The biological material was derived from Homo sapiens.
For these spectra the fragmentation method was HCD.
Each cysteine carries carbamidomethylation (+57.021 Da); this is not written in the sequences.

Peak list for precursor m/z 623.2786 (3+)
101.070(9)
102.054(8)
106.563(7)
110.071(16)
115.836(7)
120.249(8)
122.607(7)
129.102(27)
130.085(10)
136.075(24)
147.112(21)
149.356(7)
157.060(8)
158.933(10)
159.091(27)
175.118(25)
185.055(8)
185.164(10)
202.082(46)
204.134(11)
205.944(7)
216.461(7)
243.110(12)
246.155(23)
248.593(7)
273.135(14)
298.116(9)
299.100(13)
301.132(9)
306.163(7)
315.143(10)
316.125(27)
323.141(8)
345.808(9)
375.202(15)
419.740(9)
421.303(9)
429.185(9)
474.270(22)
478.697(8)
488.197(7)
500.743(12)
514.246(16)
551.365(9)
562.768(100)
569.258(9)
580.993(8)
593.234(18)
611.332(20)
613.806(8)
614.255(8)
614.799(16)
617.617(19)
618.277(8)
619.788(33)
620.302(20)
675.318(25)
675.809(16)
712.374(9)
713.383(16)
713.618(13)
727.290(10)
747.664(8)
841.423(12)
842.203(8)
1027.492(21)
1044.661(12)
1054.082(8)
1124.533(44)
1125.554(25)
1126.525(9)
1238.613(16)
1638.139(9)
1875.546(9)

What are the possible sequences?
SNNWQNPGEETHVEAR - confident

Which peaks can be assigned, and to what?
175.118 y1; 246.155 y2; 375.202 y3; 474.270 y4; 611.332 y5; 306.163 y5^2; 712.374 y6; 841.423 y7; 1027.492 y9; 514.246 y9^2; 1124.533 y10; 562.768 y10^2; 619.788 y11^2; 202.082 b2; 316.125 b3; 675.318 y12-NH3^2; 185.055 b2-NH3; 298.116 b3-H2O; 299.100 b3-NH3; 727.290 b6-NH3; 617.617 prec-NH3^3; 243.110 internal-QN; 273.135 internal-NW-CO; 301.132 internal-NW; 315.143 internal-WQ; 429.185 internal-NWQ; 101.070 imm. Q; 102.054 imm. E; 110.071 imm. H; 159.091 imm. W

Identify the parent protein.
Adipocyte enhancer-binding protein 1 (AEBP1, Q8IUX7), residues 203 to 218.

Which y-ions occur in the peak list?
y1, y2, y3, y4, y5, y6, y7, y9, y10 and y11.

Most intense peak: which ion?
At m/z 562.768: y10^2, corresponding to the last 10 residues (PGEETHVEAR), charge 2+.